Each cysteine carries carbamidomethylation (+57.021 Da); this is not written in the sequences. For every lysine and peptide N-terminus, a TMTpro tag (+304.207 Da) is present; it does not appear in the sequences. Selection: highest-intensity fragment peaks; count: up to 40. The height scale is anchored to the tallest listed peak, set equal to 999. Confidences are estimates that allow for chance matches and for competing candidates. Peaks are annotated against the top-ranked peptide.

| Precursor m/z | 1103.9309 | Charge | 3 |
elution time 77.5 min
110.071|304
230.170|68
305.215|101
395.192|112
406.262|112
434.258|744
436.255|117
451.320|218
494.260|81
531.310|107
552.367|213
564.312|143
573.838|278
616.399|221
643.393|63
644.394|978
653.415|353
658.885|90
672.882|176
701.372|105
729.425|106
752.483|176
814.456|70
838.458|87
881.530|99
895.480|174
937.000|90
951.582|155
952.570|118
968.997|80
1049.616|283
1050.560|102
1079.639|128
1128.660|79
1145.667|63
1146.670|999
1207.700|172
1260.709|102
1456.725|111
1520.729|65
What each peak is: 110.071 [imm(H)], 305.215 [whole tag], 395.192 [int(PPAE)], 406.262 [a1], 434.258 [b1], 436.255 [int(PPIQ)], 451.320 [y1], 494.260 [int(PPAEV)], 531.310 [b2], 552.367 [y2], 564.312 [int(PPIQQ)], 573.838 [y8^2+], 616.399 [a3], 644.394 [b3], 653.415 [y3], 672.882 [b9^2+], 701.372 [int(PPIQQH)], 729.425 [b10^2+], 752.483 [y4], 838.458 [b11^2+], 881.530 [y5], 895.480 [b12^2+], 951.582 [b6], 952.570 [y6], 968.997 [b13^2+], 1049.616 [y7], 1079.639 [b7], 1128.660 [y8-H2O], 1146.670 [y8], 1207.700 [b8], 1260.709 [y9]
Candidate: EPLPPIQQHIW[Dioxidation]NM[Oxidation]LNPPAEVTTK
ID confidence: fairly high
Molecular formula: C137[13C]14H239N33[15N]4O43S
Monoisotopic mass: 3308.7724 Da
Error: -0.5 ppm
Explained intensity: 91%
Cleavages seen: 20 of 22
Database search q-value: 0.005
From protein: X-ray repair cross-complementing protein 5 (XRCC5, P13010)
Protein positions: 503-525
Precursor neutral mass: 3308.771 Da
Order not fixed by the main ion series: P4-I6

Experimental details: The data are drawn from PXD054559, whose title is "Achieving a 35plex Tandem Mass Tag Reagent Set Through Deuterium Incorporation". Sampled organism(s): Homo sapiens. Conditions of this sample: material: cells. The protein sample was treated with trypsin for digestion. Precursors were fragmented using HCD.